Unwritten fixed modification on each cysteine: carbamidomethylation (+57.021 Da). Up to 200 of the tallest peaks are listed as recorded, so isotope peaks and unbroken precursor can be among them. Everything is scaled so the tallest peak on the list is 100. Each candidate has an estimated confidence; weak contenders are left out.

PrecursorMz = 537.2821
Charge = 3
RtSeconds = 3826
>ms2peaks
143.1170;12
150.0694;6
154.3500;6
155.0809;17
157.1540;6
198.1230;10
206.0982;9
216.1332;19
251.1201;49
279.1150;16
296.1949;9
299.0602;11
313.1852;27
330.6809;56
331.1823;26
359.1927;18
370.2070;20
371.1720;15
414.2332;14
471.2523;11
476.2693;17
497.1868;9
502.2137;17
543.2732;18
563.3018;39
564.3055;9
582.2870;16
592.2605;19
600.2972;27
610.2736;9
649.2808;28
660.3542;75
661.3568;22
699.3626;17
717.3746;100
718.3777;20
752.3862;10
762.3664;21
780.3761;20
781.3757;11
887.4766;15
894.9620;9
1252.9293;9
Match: MFLSMLGIGPSKTEV (confidence 0.99)
PTMs: none | Chemical formula: C72H120N16O21S2 | Monoisotopic mass: 1608.8255 Da | Precursor error: -0.7 ppm | Source protein: Uncharacterized protein (MSMEI_5730, I7GFU6) | Position in protein: 40-54 | Residues whose order the peaks leave open: M1-F2, L3-M5, K12-V15
Identified fragments: 155.0809 int(GP), 198.1230 int(SK-H2O), 216.1332 int(SK), 251.1201 a2, 279.1150 b2, 313.1852 int(PSK), 330.6809 y6(2+), 331.1823 y6(2+)+i, 359.1927 y7(2+), 370.2070 int(GPSK), 414.2332 int(PSKT), 476.2693 y4, 543.2732 int(PSKTE), 563.3018 y5, 564.3055 y5+i, 592.2605 b5-H2O, 610.2736 b5, 660.3542 y6, 661.3568 y6+i, 699.3626 y7-H2O, 717.3746 y7, 718.3777 y7+i, 752.3862 a7, 762.3664 b7-H2O, 780.3761 b7, 781.3757 b7+i, 887.4766 y9

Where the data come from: The sample was sourced from Mycolicibacterium smegmatis. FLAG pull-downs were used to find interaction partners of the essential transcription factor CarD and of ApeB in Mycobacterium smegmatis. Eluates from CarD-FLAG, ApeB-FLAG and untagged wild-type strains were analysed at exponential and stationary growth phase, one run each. Conditions of this sample: material: cells; genotype: CarD-FLAG; treatment: anhydrotetracycline induction; dose: 1 ng/mL anhydrotetracycline; time: exponential phase (6 h); medium: Middlebrook 7H9 with 0.2% glycerol and 0.05% Tween 80; extract: anti-FLAG immunoprecipitation eluate. The digesting enzyme was trypsin. Acquired on Orbitrap Fusion Lumos with HCD.